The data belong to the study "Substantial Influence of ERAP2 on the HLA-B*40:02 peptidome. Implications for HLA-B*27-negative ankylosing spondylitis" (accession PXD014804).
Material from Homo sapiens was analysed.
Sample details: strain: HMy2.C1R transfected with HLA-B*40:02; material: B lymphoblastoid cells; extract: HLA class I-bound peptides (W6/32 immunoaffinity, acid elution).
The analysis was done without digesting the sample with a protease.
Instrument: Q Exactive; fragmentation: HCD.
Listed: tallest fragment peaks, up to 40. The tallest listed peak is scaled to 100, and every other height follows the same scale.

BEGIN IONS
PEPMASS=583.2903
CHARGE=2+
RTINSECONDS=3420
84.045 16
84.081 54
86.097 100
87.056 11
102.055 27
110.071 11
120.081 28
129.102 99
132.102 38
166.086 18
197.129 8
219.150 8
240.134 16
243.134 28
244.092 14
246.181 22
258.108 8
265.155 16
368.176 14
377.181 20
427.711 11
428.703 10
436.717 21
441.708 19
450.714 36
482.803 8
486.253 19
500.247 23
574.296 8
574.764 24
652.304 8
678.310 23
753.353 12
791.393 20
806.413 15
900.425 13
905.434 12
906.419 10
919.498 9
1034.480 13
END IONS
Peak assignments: 132.102 (y1+), 678.310 (b5+), 791.393 (b6+), 905.434 (b7+), 1034.480 (b8+), 243.134 (y2-H2O+), 240.134 (b2-H2O+), 84.045 (Imm-E-H2O), 84.081 (Imm-K-NH3), 86.097 (Imm-L/I), 87.056 (Imm-N), 102.055 (Imm-E)
Leading candidate: KEYQELNEL, 99%
Calculated mass: 1164.5663 Da; Bond coverage: 4 of 8; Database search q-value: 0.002; Order not fixed by the main ion series: K1-E5